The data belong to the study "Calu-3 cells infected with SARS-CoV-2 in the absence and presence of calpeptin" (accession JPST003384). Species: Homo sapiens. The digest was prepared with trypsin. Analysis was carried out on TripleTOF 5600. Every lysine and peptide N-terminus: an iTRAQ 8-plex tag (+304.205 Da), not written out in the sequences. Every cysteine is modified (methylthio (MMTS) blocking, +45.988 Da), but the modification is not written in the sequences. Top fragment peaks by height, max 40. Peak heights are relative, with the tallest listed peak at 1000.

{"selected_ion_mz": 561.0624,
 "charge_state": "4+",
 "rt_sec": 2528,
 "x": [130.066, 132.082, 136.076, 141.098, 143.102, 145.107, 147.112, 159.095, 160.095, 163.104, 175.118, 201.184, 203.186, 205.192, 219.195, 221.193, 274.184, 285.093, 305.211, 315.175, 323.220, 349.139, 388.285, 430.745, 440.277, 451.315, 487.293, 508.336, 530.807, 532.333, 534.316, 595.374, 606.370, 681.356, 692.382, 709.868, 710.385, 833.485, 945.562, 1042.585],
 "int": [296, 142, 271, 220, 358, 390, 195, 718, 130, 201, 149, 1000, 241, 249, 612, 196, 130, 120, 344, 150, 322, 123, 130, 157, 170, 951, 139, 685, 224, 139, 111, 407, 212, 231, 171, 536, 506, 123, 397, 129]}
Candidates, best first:
  NRPTSISWDGLDSGK | 90%
Mods: only the fixed ones | Calculated mass: 2240.2011 Da | Backbone bonds with an ion: 9 of 14 | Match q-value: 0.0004 | From protein: Phosphatidylethanolamine-binding protein 1 (PEBP1, P30086) | Residues: 48-62 | Precursor neutral mass: 2240.220 Da | Order taken from the database: N1-S5, W8-D9
Ions assigned:
305.211	intact tag
430.745	b5++
451.315	y1
487.293	b6++
508.336	y2
530.807	b7++
595.374	y3
681.356	b9++
692.382	y4-H2O
709.868	b10++
710.385	y4
1042.585	b7-H2O